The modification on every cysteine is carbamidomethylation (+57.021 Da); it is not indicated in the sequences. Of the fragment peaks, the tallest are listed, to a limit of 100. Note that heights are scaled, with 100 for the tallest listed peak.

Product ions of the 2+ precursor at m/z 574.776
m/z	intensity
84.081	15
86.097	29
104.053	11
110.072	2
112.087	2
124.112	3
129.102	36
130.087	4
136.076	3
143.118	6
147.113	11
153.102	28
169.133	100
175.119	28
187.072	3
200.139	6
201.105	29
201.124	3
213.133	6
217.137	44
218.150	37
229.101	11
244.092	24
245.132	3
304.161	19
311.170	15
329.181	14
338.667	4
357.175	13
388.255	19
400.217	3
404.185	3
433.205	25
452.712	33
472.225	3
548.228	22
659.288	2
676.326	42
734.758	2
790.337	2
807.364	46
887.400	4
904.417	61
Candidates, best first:
* LMPMKDEER, probability 99%
Chemical formula: C47H81N13O16S2; Theoretical neutral mass: 1147.5366 Da; Intensity explained: 56%; Bond coverage: 7 of 8; From protein: Fructose-1,6-bisphosphatase (glpX, N0B2B8); Protein positions: 255-263
Peak identities: {"84.081": "immonium K-NH3", "86.097": "immonium L/I", "104.053": "immonium M", "112.087": "immonium R-NH3", "175.119": "y1", "201.105": "internal MP-CO", "217.137": "a2", "229.101": "internal MP", "245.132": "b2", "304.161": "y2", "338.667": "y5^2+", "404.185": "y6^2+", "433.205": "y3", "452.712": "y7^2+", "472.225": "internal PMKD", "548.228": "y4", "676.326": "y5", "790.337": "y6-NH3", "807.364": "y6", "887.400": "y7-NH3", "904.417": "y7"}

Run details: Origin (species): Hyphomicrobium sp. MC8b. Differential label-free shotgun proteomics of the unsequenced dichloromethane-degrading bacterium Hyphomicrobium sp. MC8b grown with dichloromethane or methanol as sole carbon source (five biological replicates each in the study), searched against a pan-proteome database of 13 Hyphomicrobium genomes. The aim was to identify proteins needed for dichloromethane degradation, notably the DcmA dehalogenase. Recorded for this sample: strain: MC8b; material: cells; medium: mineral minimal medium; time: exponential phase; genome: PRJEB40967. The enzyme used for digestion was trypsin. Instrument used: Q Exactive HF.